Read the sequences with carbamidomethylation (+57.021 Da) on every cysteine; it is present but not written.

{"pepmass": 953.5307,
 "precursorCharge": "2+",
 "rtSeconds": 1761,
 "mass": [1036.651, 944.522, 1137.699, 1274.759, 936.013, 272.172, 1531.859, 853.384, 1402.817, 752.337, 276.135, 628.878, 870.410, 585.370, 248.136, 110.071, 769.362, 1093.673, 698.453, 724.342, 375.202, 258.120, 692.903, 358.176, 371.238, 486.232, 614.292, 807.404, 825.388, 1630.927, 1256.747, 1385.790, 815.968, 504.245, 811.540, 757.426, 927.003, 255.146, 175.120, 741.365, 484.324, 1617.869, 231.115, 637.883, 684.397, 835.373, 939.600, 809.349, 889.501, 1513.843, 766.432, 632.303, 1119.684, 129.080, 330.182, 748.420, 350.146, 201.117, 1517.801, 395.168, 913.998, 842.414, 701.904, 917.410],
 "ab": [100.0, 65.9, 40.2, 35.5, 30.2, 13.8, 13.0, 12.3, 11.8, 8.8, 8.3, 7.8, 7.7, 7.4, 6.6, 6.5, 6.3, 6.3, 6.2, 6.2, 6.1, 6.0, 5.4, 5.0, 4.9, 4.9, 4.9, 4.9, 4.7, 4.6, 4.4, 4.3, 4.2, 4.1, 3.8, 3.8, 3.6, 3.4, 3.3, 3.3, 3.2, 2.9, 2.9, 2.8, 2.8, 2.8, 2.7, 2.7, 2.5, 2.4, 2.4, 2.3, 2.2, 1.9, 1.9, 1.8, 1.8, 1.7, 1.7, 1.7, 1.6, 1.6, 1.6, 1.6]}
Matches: {"QFVEQHTPQLLTLVPR": "99%"}
Error: -0.2 ppm
Share of listed intensity explained: 84%
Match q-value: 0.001
Protein's organism: Homo sapiens
Measured neutral mass: 1905.047 Da
Peak labels:
  110.071 imm(H)
  175.120 y1
  248.136 a2
  255.146 y2-17
  272.172 y2
  276.135 b2
  358.176 b3-17
  371.238 y3
  375.202 b3
  395.168 int. EQH
  484.324 y4
  486.232 b4-18
  504.245 b4
  585.370 y5
  614.292 b5-18
  628.878 y11-18^2
  632.303 b5
  637.883 y11^2
  692.903 y12-18^2
  698.453 y6
  741.365 a6
  752.337 b6-17
  757.426 y13-18^2
  766.432 y13^2
  769.362 b6
  811.540 y7
  815.968 y14^2
  842.414 a7
  853.384 b7-17
  870.410 b7
  889.501 y15^2
  939.600 y8
  944.522 precursor-18^2
  1036.651 y9
  1119.684 y10-18
  1137.699 y10
  1256.747 y11-18
  1274.759 y11
  1385.790 y12-17
  1402.817 y12
  1513.843 y13-18
  1517.801 b13-18
  1531.859 y13
  1617.869 b14-17
  1630.927 y14

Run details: Sample species: Homo sapiens. Sample conditions: material: amniotic fluid. Digestion of the proteins employed trypsin. Acquisition was done on Orbitrap Exploris 480.